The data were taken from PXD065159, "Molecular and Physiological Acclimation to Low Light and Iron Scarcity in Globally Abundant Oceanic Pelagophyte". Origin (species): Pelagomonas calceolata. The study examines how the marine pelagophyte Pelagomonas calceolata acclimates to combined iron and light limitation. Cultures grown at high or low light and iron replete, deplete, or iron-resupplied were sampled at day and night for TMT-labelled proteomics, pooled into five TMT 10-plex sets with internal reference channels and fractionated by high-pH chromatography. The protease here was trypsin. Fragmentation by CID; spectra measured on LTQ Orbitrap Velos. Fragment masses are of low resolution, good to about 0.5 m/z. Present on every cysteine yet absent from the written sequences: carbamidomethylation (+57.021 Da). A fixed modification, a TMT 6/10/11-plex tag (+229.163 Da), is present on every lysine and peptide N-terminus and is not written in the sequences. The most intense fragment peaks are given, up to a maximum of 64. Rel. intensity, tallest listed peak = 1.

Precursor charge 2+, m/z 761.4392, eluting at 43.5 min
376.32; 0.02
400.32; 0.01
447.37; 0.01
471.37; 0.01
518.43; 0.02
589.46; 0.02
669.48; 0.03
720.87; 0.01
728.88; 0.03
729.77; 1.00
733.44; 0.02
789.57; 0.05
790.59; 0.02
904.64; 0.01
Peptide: GLAM(ox)DSIAAAK [very likely]
Formula: C60[13C]8H118N14[15N]2O20S
Calculated monoisotopic mass: 1520.8638 Da
Mass error: +0.0 ppm
Protein match: transketolase (PCAL00307_LOCUS8523, A0A7S4E6F1)
Position in protein: 66-76
Species: Pelagomonas calceolata
Measured neutral mass: 1520.864 Da
Fragment annotation: 376.32 is y1, 447.37 is y2, 518.43 is y3, 589.46 is y4, 789.57 is y6, 400.32 is b2, 471.37 is b3, 733.44 is b5, 790.59 is y6 13C